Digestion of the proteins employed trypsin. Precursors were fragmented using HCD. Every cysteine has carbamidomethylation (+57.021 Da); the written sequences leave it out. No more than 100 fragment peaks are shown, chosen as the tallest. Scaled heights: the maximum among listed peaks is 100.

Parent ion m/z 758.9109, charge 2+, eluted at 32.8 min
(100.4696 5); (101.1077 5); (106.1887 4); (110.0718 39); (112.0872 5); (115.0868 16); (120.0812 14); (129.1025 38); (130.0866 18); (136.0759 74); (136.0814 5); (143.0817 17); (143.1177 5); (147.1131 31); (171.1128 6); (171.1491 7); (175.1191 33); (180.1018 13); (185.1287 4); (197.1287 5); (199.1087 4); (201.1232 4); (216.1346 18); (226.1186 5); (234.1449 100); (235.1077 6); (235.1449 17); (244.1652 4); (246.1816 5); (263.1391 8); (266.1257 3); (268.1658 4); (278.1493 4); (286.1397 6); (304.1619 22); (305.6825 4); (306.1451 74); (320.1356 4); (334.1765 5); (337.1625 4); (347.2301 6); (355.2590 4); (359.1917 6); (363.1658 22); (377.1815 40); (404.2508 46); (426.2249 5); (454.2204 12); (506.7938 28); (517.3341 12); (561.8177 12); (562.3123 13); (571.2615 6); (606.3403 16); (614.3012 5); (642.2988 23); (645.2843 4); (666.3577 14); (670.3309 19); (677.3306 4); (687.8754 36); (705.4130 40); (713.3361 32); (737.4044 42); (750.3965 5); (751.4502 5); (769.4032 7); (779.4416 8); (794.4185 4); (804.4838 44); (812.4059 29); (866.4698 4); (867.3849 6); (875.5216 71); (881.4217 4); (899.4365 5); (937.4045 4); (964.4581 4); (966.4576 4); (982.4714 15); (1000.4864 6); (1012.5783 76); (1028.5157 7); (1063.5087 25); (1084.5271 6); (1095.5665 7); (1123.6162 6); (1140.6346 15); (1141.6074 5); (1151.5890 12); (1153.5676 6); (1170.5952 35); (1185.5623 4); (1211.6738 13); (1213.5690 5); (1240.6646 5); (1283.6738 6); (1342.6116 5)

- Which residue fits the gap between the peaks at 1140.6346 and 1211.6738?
  The spacing comes out at 71.0392. That corresponds to alanine (A), residue mass 71.0371.

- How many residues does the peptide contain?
  14 residues long.

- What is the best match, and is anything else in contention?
  (carb)-VYAQHAVSTLGISK
Chance of being right: 85%

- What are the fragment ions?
  147.1131 (y1), 234.1449 (y2), 347.2301 (y3), 404.2508 (y4), 517.3341 (y5), 705.4130 (y7), 804.4838 (y8), 875.5216 (y9), 1012.5783 (y10), 506.7938 (y10++), 1140.6346 (y11), 1211.6738 (y12), 606.3403 (y12++), 687.8754 (y13++), 143.0817 (b1), 306.1451 (b2), 377.1815 (b3), 642.2988 (b5), 713.3361 (b6), 812.4059 (b7), 899.4365 (b8), 1000.4864 (b9), 1170.5952 (b11), 1283.6738 (b12), 129.1025 (y1-H2O), 130.0866 (y1-NH3), 216.1346 (y2-H2O), 1123.6162 (y11-NH3), 561.8177 (y11-H2O++), 562.3123 (y11-NH3++), 881.4217 (b8-H2O), 982.4714 (b9-H2O), 1095.5665 (b10-H2O), 1153.5676 (b11-NH3), 115.0868 (a1), 278.1493 (a2), 614.3012 (a5), 750.3965 (p-NH3++), 143.1177 (internal AV-CO), 171.1128 (internal AV), 201.1232 (internal IS), 235.1077 (internal YA), 266.1257 (internal QH), 337.1625 (internal AQH), 359.1917 (internal AVST), 363.1658 (internal YAQ), 101.1077 (imm. K), 110.0718 (imm. H), 136.0759 (imm. Y)